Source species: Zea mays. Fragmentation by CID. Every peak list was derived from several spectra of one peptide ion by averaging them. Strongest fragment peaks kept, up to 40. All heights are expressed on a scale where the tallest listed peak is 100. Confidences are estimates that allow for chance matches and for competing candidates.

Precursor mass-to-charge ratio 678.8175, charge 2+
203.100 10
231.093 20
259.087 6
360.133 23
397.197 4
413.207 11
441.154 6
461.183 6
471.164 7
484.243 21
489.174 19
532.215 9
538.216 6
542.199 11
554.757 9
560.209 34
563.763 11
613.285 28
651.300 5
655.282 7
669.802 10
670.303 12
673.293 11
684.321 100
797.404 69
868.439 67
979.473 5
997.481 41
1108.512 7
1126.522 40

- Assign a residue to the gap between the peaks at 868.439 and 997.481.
  Gap of 129.042 observed, consistent with residue mass 129.043 for glutamate (E).

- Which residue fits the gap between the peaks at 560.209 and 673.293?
  It works out to 113.084, which fits leucine or isoleucine (L/I) (residue mass 113.084).

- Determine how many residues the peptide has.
  It has 12 residues.

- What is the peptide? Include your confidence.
  TEEEAIAEAHEK - very high

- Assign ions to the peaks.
  203.100 a2, 231.093 b2, 259.087 internal EE, 360.133 b3, 413.207 y3, 461.183 a4, 471.164 b4-H2O, 484.243 y4, 489.174 b4, 532.215 a5, 542.199 b5-H2O, 554.757 y10-H2O++, 560.209 b5, 563.763 y10++, 613.285 y5, 655.282 b6-H2O, 669.802 prec-H2O++, 670.303 prec-H2O++ M+1, 673.293 b6, 684.321 y6, 797.404 y7, 868.439 y8, 979.473 y9-H2O, 997.481 y9, 1108.512 y10-H2O, 1126.522 y10

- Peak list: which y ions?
  y3, y4, y5, y6, y7, y8, y9 and y10.

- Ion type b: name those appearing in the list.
  b2, b3, b4, b5 and b6.